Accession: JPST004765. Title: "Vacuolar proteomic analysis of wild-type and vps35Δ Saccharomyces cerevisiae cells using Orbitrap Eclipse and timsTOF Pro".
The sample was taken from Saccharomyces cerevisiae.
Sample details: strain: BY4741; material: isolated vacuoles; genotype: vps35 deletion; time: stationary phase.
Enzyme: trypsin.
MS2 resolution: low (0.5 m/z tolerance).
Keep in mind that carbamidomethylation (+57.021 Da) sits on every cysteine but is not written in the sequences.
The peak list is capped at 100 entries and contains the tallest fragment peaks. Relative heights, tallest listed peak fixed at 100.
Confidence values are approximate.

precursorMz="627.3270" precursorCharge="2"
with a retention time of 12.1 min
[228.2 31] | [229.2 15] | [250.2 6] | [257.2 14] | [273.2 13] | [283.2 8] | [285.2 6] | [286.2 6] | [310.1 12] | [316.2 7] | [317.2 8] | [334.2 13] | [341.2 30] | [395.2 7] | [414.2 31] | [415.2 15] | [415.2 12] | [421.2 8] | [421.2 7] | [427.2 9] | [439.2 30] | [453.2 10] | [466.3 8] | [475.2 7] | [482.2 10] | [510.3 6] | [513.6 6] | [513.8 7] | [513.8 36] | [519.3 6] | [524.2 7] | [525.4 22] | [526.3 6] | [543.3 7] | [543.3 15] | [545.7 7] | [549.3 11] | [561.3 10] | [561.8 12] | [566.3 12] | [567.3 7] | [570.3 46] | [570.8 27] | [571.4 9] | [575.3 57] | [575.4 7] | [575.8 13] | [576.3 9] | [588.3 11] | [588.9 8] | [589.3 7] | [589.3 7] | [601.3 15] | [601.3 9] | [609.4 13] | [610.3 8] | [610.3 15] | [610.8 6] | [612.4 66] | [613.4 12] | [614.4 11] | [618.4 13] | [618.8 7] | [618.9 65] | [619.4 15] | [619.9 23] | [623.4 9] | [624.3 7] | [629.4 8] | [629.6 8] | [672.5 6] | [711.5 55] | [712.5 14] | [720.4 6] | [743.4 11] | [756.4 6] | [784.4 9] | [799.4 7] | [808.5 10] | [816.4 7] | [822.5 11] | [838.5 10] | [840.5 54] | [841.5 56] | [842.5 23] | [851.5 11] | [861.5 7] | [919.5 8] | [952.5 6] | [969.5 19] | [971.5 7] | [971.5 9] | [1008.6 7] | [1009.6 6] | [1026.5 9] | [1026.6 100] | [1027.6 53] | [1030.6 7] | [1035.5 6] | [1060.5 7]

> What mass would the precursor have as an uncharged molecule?
First m/z − 1.00728, then × 2: 1252.639 Da.

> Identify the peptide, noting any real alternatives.
1) NLGEEVSAIGHK - 0.99

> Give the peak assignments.
y10 1026.6, y6 612.4, y7 711.5, y8 840.5, y10 isotope 1027.6, y11²⁺ 570.3, y10²⁺ 513.8, b2 228.2, b4 414.2, y3 341.2, y5 525.4, y9 969.5, b5 543.3, y7 isotope 712.5, a3 257.2, precursor-H2O²⁺ 618.4, y6 isotope 613.4, y8-H2O 822.5, y10-H2O 1008.6, b3 285.2

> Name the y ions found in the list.
y3, y5, y6, y7, y8, y9, y10 and y11.

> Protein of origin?
Maintenance of telomere capping protein 5 (MTC5, Q03897), residues 429 to 440.

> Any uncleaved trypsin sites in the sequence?
Zero.